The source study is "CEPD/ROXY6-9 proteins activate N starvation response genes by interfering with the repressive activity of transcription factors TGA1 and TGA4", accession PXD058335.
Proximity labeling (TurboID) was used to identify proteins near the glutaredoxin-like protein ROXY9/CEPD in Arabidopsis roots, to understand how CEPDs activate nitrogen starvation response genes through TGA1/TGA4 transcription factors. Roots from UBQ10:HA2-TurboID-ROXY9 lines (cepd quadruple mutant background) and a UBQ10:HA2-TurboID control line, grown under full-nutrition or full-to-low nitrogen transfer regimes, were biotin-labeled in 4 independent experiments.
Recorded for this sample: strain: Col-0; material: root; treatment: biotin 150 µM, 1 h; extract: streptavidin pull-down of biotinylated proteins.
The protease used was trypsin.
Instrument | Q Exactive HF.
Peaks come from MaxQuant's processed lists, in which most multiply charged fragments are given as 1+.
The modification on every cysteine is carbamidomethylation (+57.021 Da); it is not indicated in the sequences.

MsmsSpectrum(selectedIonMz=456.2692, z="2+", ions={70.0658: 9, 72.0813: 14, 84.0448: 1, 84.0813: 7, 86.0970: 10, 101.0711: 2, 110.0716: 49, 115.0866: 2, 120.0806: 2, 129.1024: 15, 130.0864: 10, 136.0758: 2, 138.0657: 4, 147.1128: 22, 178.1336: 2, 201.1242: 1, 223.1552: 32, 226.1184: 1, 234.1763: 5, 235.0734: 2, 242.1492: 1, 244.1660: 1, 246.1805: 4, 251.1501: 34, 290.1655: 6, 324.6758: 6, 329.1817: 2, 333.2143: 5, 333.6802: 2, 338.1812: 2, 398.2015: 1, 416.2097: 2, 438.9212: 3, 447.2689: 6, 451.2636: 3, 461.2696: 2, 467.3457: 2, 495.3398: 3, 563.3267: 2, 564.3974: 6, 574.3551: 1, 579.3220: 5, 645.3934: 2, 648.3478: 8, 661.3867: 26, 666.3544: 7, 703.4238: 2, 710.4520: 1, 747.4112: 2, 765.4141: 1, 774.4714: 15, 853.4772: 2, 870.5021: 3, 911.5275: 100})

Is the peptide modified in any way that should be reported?
No.

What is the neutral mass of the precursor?
Neutral mass: 910.524 Da; formula: (m/z − 1.00728) × 2.

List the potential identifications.
HLSLQSVK (confident)

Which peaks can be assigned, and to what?
p 911.5275; imm. H 110.0716; b2 251.1501; a2 223.1552; y6 661.3867; y1 147.1128; y1-H2O 129.1024; y7 774.4714; imm. V 72.0813; y1-NH3 130.0864; imm. L/I 86.0970; b6-H2O 648.3478; b6 666.3544; imm. K-NH3 84.0813; p-H2O++ 447.2689; b6-H2O++ 324.6758; b5++ 290.1655; y3 333.2143; b5 579.3220; y2 246.1805; b4 451.2636; imm. Q 101.0711; b3 338.1812; b6++ 333.6802; b7-H2O 747.4112; internal SLQ 329.1817; y4 461.2696; internal SLQS 416.2097; internal LQ 242.1492; y5 574.3551; internal LS 201.1242; b7 765.4141; imm. Q-NH3 84.0448